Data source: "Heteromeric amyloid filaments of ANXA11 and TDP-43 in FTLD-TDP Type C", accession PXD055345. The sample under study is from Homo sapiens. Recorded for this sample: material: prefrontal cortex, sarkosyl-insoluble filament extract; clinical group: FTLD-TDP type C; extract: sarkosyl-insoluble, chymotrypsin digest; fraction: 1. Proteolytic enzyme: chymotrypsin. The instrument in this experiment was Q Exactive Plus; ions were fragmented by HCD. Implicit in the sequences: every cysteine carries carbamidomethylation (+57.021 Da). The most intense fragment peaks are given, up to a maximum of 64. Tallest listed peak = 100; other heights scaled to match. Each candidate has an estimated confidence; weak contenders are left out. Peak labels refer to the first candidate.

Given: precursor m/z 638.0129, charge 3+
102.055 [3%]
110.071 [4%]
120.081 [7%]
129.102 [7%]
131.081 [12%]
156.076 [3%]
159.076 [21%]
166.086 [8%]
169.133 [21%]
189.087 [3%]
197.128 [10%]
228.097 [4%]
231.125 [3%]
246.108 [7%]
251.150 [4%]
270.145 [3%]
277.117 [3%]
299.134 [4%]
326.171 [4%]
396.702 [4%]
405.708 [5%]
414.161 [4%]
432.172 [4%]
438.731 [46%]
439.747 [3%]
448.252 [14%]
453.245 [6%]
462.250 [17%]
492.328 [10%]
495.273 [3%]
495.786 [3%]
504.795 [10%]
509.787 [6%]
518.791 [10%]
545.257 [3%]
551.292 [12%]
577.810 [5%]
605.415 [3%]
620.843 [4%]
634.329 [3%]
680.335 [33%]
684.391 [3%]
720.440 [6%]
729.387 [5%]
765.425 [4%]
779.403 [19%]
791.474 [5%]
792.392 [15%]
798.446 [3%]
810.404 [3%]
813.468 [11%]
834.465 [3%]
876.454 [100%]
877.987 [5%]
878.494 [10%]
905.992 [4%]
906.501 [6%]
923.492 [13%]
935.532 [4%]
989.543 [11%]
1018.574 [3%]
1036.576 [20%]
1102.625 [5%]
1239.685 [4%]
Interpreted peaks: 102.055 imm. E; 110.071 imm. H; 120.081 imm. F; 131.081 a2; 159.076 b2; 166.086 y1; 169.133 int. PV-CO; 197.128 int. PV; 228.097 b3-H2O; 246.108 b3; 251.150 int. HL; 299.134 b4-H2O; 326.171 int. PVE; 396.702 b8-H2O++; 405.708 b8++; 414.161 b5-H2O; 432.172 b5; 438.731 y7++; 453.245 b9-H2O++; 462.250 b9++; 492.328 int. IKHL; 495.273 y8++; 509.787 b10-H2O++; 518.791 b10++; 545.257 b6; 551.292 y4; 680.335 y5; 684.391 y11++; 779.403 y6; 792.392 b8-H2O; 798.446 y13++; 810.404 b8; 876.454 y7; 905.992 y16++; 906.501 y16++ M+1; 923.492 b9; 989.543 y8; 1018.574 b10-H2O; 1036.576 b10; 1102.625 y9; 1239.685 y10
Top candidate: TGSADIKHLLPVETQRF, 99%
Modifications: none | Calculated monoisotopic mass: 1911.0214 Da | Precursor mass error: -2.4 ppm | Intensity explained: 80% | Protein: Cytoplasmic dynein 1 heavy chain 1 (DYNC1H1, Q14204) | Residues: 1552-1568 | Organism: Homo sapiens | Order not fixed by the main ion series: T14-R16